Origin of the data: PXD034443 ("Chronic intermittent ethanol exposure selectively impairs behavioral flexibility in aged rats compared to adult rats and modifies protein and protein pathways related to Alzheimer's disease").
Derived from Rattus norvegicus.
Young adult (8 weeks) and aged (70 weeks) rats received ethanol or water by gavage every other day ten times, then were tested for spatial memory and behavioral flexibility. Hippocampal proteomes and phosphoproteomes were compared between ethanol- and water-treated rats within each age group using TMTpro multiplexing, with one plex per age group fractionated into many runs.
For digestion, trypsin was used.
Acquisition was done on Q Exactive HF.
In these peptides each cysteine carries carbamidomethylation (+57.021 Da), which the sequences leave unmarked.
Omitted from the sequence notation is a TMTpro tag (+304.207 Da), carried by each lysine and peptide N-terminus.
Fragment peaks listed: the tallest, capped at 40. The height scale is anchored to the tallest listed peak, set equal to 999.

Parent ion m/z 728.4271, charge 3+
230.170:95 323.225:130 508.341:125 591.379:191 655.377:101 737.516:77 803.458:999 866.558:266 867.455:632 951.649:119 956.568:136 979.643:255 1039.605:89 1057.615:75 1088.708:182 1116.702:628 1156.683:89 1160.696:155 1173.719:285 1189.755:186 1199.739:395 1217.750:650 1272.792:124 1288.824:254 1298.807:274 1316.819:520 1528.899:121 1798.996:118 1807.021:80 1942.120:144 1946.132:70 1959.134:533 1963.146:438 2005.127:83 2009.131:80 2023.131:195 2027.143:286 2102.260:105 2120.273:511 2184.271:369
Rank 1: KEIHTVPDM(ox)GK (firm)
Modifications: oxidation on M9
Chemical formula: C78[13C]21H166N18[15N]6O27S
Monoisotopic mass: 2182.2602 Da
Precursor mass error: -0.3 ppm
From protein: Serine/threonine-protein phosphatase 2A activator (Ptpa, A0ABK0L0P6)
Location: 28-38
Organism: Rattus norvegicus
Residues the ladder does not order: P7-D8, G10-K11
Annotated peaks:
ion	m/z
y2	508.341
y3-CH4SO	591.379
y3	655.377
b1	737.516
y5-CH4SO	803.458
b2	866.558
y5	867.455
a3	951.649
b3	979.643
a4	1088.708
b4	1116.702
a5	1189.755
b5-H2O	1199.739
b5	1217.750
a6	1288.824
b6-H2O	1298.807
b6	1316.819
b8	1528.899